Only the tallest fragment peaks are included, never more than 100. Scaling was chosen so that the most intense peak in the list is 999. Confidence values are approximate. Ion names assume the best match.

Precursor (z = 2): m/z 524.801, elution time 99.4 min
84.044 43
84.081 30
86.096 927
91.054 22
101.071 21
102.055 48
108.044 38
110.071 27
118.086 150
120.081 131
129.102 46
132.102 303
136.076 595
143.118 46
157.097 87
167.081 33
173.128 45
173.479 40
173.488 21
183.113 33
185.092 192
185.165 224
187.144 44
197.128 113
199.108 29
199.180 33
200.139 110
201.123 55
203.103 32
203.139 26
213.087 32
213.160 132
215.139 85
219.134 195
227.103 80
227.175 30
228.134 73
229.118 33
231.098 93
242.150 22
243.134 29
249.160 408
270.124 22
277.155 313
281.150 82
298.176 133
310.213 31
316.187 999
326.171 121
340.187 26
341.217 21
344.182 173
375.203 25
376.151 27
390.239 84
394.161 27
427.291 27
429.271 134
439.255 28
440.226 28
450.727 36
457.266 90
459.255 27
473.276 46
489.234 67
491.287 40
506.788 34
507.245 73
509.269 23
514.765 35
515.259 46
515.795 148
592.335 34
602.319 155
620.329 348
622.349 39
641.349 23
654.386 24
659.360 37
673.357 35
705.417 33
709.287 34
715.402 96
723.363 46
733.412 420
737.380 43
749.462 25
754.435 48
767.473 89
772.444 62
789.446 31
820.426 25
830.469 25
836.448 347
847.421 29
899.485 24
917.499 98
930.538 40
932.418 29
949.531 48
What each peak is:
- 84.044: immonium E-H2O
- 86.096: immonium L/I
- 102.055: immonium E
- 132.102: y1
- 136.076: immonium Y
- 157.097: int PS-CO
- 167.081: int PS-H2O
- 185.092: int PS
- 187.144: int IT-CO
- 197.128: int IT-H2O
- 199.180: int II-CO
- 201.123: y2-H2O
- 203.103: int TE-CO
- 213.087: int TE-H2O
- 215.139: int IT
- 219.134: y2
- 227.175: int II
- 231.098: int TE
- 243.134: int EI
- 249.160: a2
- 277.155: b2
- 298.176: y3-H2O
- 316.187: y3
- 326.171: int ITE-H2O
- 340.187: int EIP
- 344.182: int ITE
- 390.239: b3
- 429.271: y4
- 457.266: int IITE
- 473.276: b4-H2O
- 491.287: b4
- 515.795: p-H2O++
- 592.335: a5
- 602.319: b5-H2O
- 620.329: b5
- 641.349: y6-H2O
- 659.360: y6
- 705.417: a6
- 715.402: b6-H2O
- 733.412: b6
- 754.435: y7-H2O
- 772.444: y7
- 830.469: b7
- 899.485: b8-H2O
- 917.499: b8
Proposed peptides:
1. YIITEIPSL - 0.99
Modifications: none
Molecular formula: C50H81N9O15
Calculated monoisotopic mass: 1047.5852 Da
Bonds covered: 7 of 8
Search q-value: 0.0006
Source protein: Adenylate kinase 9 (AK9, Q5TCS8)
Location: 112-120
Taxon: Homo sapiens
Neutral mass: 1047.587 Da

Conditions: Species sampled: Homo sapiens. Digestion protocol: none (no protease). Spectra were acquired by HCD fragmentation; the instrument was Orbitrap Fusion.